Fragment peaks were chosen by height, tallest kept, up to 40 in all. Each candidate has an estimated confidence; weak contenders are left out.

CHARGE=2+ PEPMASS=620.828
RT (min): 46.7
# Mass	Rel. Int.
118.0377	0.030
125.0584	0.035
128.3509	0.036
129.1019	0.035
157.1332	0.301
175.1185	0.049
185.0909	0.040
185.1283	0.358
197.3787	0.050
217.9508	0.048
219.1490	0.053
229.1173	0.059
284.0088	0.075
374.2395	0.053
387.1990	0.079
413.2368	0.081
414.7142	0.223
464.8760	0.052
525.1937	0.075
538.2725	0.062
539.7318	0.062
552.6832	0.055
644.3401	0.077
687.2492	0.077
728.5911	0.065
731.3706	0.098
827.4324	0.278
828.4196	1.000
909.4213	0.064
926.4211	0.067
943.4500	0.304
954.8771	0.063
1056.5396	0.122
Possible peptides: {"ALIDPSSGLPN[Deamidated]R": 0.99}
Chemical formula: C53H89N15O19 | Backbone bonds with an ion: 7 of 11 | Precursor neutral mass: 1239.641 Da | Order not fixed by the main ion series: A1-L2, S7-L9, P10-N11
Marked peaks: y1 (175.1185); y3 (387.1990); y6 (644.3401); y7 (731.3706); y8 (828.4196); y8++ (414.7142); y9 (943.4500); y10 (1056.5396); b2 (185.1283); b4 (413.2368); y9-NH3 (926.4211); a2 (157.1332); int(PS) (185.0909); int(ID) (229.1173)

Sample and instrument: Species: Homo sapiens. The protease used was trypsin. Fragmentation was done with HCD.